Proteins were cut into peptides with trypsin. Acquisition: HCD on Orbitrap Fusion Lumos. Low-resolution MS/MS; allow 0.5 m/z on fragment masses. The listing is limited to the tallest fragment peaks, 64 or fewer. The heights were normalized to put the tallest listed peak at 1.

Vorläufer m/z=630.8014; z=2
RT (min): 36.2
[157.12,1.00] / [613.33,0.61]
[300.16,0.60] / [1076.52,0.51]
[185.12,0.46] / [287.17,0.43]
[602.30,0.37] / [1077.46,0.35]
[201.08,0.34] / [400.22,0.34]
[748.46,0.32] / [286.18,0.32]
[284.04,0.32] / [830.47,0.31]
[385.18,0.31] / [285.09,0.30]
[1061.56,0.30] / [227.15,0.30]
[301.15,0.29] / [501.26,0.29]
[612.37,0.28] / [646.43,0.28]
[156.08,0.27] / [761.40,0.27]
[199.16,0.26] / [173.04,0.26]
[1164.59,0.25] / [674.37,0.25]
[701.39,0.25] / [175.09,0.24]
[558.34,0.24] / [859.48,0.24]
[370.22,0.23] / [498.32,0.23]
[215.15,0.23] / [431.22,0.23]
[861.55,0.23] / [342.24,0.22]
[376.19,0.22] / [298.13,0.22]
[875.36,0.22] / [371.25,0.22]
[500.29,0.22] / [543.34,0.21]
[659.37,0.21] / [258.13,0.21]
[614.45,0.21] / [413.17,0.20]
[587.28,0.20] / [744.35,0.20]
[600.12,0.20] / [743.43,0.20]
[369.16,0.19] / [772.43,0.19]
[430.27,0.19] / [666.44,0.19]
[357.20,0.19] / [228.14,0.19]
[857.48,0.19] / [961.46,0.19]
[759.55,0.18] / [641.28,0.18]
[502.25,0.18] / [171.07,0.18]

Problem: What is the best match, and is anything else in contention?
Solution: AIDMEVTTLMH
ID confidence: 99%
Other contenders: none in contention

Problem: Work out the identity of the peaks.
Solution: y1 156.08 | a2 157.12 | b2 185.12 | y2 287.17 | b3 300.16 | y3 400.22 | b4-H2O 413.17 | b4 431.22 | y4 501.26 | y5 602.30 | b6-H2O 641.28 | b6 659.37 | y6 701.39 | y7 830.47 | b8 861.55 | y8 961.46 | y9 1076.52 | y9 isotope 1077.46

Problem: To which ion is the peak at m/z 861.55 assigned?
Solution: That's b8 at m/z 861.55, in other words the first 8 residues (AIDMEVTT), charge 1+.

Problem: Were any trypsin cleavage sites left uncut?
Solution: None present.

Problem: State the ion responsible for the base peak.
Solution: m/z 157.12 is due to a2, that is, the first 2 residues (AI), charge 1+, minus CO.

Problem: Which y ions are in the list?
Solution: y1, y2, y3, y4, y5, y6, y7, y8 and y9.